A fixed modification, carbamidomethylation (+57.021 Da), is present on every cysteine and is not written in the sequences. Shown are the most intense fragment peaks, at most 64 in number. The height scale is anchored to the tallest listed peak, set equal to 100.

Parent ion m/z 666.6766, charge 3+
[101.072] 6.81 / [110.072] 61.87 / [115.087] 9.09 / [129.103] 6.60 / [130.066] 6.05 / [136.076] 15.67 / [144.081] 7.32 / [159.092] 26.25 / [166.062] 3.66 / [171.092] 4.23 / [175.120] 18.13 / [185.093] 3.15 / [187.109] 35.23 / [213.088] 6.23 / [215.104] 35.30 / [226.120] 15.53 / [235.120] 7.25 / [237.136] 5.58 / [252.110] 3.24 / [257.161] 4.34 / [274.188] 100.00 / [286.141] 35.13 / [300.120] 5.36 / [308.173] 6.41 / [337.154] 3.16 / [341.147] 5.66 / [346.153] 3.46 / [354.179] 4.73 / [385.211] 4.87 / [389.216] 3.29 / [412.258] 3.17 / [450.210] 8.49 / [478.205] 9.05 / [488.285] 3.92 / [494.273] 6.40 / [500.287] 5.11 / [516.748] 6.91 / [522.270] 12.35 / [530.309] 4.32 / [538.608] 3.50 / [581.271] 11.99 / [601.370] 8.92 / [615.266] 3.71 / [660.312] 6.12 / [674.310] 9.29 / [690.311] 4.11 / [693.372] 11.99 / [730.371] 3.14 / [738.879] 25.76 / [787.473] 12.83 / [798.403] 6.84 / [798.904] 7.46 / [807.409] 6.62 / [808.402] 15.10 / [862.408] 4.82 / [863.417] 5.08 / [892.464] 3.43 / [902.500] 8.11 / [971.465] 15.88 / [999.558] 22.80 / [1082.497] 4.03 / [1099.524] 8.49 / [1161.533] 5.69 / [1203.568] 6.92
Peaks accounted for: 175.120: y_1 +R, 274.188: y_2 +V, 389.216: y_3 +D, 488.285: y_4 +V, 601.370: y_5 +L, 787.473: y_7 +SV, 902.500: y_8 +D, 999.558: y_9 +P, 738.879: y_13++, 807.409: y_14++ +H, 892.464: y_16++ +AV, 215.104: b_2 +DV, 286.141: b_3 +A, 385.211: b_4 +V, 522.270: b_5 +H, 862.408: b_8 +PEN, 257.161: y_2-NH3, 730.371: y_13-NH3++, 798.403: y_14-H2O++, 187.109: a_2, 494.273: a_5, 185.093: int. PD-CO, 213.088: int. PD, 235.120: int. HP, 237.136: int. VH, 252.110: int. NH, 300.120: int. PDS, 308.173: int. AVH, 341.147: int. PEN, 478.205: int. HPEN, 110.072: immonium H, 798.904: y_14-H2O++ isotope, 863.417: b_8 isotope
Peptide call: DVAVHPENHPDSVLVDVR
Conf.: near certain, 99%
Modifications: none; Theoretical neutral mass: 1996.9967 Da; Precursor mass error: +5.7 ppm; Intensity explained: 66%; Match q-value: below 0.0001; Protein's organism: Candida albicans; Residues the ladder does not order: D1-V2, P6-N8, S12-V13

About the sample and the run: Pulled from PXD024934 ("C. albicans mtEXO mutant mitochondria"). Origin (species): Candida albicans. Digestion was done with trypsin. Fragment spectra were generated by HCD and measured on LTQ Orbitrap Elite.